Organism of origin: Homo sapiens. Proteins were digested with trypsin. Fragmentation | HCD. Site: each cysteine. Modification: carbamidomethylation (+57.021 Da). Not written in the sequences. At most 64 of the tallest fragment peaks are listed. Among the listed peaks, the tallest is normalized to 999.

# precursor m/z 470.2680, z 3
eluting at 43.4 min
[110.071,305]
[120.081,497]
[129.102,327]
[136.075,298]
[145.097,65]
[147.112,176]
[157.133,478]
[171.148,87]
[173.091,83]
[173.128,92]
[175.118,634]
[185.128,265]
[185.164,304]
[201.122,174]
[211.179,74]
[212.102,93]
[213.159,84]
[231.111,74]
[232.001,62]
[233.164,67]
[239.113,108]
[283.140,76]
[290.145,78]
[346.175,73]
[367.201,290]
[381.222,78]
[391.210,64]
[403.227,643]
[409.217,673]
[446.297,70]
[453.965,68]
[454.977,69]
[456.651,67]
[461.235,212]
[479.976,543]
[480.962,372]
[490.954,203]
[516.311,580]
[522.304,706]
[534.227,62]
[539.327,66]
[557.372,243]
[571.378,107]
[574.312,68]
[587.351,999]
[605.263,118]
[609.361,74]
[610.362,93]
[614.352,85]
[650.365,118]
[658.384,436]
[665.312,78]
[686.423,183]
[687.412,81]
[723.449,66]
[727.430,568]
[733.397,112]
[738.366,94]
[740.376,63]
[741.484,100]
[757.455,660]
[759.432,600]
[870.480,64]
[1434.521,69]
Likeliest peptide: HTGIIQTAAILDR
Confidence: confident
Not ruled out: none
Mass error: -0.9 ppm
Cleavages seen: 10 of 12
Organism: Homo sapiens
Measured neutral mass: 1407.782 Da
Order not fixed by the main ion series: H1-T2, G3-I4
Matched peaks:
m/z 587.351: y5
m/z 522.304: b5
m/z 409.217: b4
m/z 403.227: y3
m/z 175.118: y1
m/z 759.432: y7
m/z 516.311: y4
m/z 157.133: internal AI-CO
m/z 658.384: y6
m/z 110.071: immonium H
m/z 367.201: b7-H2O++
m/z 185.128: internal AI
m/z 650.365: b6
m/z 733.397: b7-H2O
m/z 239.113: b2
m/z 173.091: internal TA
m/z 290.145: y2
m/z 381.222: a4
m/z 145.097: internal TA-CO
m/z 391.210: b4-H2O